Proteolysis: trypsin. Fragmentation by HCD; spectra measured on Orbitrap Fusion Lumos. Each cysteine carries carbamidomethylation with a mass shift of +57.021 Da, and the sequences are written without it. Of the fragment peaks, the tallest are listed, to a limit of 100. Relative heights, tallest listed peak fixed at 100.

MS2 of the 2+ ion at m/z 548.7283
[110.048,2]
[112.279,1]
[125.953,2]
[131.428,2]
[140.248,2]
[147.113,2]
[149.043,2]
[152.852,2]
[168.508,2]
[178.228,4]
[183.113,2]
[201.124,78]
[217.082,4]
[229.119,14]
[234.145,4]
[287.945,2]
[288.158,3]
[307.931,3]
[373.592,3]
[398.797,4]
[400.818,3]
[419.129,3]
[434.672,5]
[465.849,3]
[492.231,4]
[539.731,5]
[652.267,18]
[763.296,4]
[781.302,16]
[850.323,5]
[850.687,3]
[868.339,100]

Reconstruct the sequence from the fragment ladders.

The neutral mass of the precursor (m/z 548.7283, 2+) is 1095.442 Da.

From the C-terminus, the y series, with water plus one proton (19.018) as its origin:
y1 147.113: +128.095 = K
y2 234.145: +87.032 = S
y4 492.231: +258.086 = tentatively E + E
y5 652.267: +160.036 = C(+57.02)
y6 781.302: +129.035 = E
y7 868.339: +87.037 = S
How far from the last y ion to MH+? 228.11 = possibly D + L/I, or E + V, or M + P

From these steps alone: [228.11]SEC[258.086]SK.

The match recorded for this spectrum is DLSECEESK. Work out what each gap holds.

DL weighs 228.111, for the gap of 228.11.
EE weighs 258.085, for the gap of 258.086.
Total: 1095.439 Da calculated, 1095.442 Da from the precursor.

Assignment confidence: 99%
Peaks accounted for: 147.113 y1; 201.124 a2; 217.082 internal SE; 229.119 b2; 234.145 y2; 288.158 a3; 434.672 y7++; 492.231 y4; 539.731 p-H2O++; 652.267 y5; 763.296 y6-H2O; 781.302 y6; 850.323 y7-H2O; 868.339 y7